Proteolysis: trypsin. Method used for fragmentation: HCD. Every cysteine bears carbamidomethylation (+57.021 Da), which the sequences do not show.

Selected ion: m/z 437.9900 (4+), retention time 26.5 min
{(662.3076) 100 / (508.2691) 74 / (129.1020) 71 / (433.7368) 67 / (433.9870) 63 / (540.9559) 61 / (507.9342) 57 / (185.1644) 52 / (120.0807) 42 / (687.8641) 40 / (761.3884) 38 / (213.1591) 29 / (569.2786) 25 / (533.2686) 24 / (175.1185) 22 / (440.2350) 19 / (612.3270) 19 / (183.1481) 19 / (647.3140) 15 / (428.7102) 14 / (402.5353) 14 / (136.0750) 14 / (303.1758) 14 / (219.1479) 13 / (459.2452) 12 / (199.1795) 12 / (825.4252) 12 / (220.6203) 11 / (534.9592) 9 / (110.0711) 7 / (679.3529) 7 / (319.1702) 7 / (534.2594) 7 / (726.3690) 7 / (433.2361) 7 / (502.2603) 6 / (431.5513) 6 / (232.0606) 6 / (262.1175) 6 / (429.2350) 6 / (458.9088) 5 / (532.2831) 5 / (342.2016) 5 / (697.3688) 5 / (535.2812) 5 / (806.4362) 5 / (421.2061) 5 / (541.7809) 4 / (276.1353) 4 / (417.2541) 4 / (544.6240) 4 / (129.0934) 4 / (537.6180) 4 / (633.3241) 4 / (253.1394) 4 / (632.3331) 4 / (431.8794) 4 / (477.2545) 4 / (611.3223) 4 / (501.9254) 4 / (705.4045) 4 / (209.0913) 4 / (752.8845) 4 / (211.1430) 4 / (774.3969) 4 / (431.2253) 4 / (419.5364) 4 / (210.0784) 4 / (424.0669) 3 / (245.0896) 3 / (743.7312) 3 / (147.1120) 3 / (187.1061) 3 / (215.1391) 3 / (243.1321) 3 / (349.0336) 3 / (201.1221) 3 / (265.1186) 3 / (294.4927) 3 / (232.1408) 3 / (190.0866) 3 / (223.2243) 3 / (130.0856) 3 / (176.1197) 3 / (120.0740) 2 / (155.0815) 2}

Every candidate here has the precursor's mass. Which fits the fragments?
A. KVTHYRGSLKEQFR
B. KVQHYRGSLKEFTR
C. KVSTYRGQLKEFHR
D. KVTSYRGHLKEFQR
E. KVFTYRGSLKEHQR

The answer is E, KVFTYRGSLKEHQR. Matched b and y ions stand at 5 for A, 5 for B, 5 for C, 5 for D and 11 for E.

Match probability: 0.90
What each peak is: 175.12 [y1 +R], 303.18 [y2 +Q], 440.24 [y3 +H], 220.62 [y3^2], 569.28 [y4 +E], 697.37 [y5 +K], 687.86 [y11^2], 458.91 [y11^3], 761.39 [y12^2 +F], 507.93 [y12^3], 540.96 [y13^3 +V], 276.14 [y4-18^2], 679.35 [y5-18], 752.88 [y12-17^2], 211.14 [b2-17], 433.74 [precursor-17^4], 110.07 [imm. H], 120.08 [imm. F], 136.08 [imm. Y], 176.12 [y1 13C], 433.99 [precursor-17^4 13C], 508.27 [y12^3 13C]